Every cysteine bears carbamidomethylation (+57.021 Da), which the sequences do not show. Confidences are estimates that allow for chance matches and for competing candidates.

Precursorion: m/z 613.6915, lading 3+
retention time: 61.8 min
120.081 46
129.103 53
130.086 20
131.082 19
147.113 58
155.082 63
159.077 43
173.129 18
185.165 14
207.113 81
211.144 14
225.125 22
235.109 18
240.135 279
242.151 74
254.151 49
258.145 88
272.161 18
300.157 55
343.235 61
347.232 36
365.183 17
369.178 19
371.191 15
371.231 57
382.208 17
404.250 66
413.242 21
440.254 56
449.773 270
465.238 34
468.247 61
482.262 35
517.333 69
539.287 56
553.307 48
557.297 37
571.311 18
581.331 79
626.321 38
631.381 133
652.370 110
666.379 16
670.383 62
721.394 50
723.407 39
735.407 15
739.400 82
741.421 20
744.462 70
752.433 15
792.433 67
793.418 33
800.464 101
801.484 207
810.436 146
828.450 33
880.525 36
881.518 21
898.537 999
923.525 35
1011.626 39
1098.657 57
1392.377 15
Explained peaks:
* 129.103 = y_1-H2O
* 130.086 = y_1-NH3
* 131.082 = a_2
* 147.113 = y_1
* 155.082 = int(PG)
* 159.077 = b_2
* 211.144 = int(LP)
* 240.135 = b_3-H2O
* 254.151 = int(LAS-H2O)
* 258.145 = b_3
* 272.161 = int(LAS)
* 300.157 = int(LGQ[Deamidated])
* 343.235 = a_4
* 347.232 = y_3
* 371.191 = int(GQ[Deamidated]LA)
* 371.231 = b_4
* 382.208 = int(PGLN)
* 404.250 = y_4
* 413.242 = int(LGQ[Deamidated]L)
* 449.773 = y_9++
* 517.333 = y_5
* 539.287 = b_6-H2O
* 557.297 = b_6
* 631.381 = y_6
* 652.370 = b_7-H2O
* 670.383 = b_7
* 723.407 = b_8-H2O
* 741.421 = b_8
* 744.462 = y_7
* 801.484 = y_8
* 810.436 = b_9-H2O
* 828.450 = b_9
* 880.525 = y_9-H2O
* 881.518 = y_9-NH3
* 898.537 = y_9
* 923.525 = b_10-H2O
* 1011.626 = y_10
* 1098.657 = y_11
Assignment: ASVLGQ[Deamidated]LASLPGLNLGSLK (confidence 99%)
Error: +0.7 ppm

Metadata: The material is from Homo sapiens. Proteins were cut into peptides with trypsin. The technique used to fragment the peptides was HCD.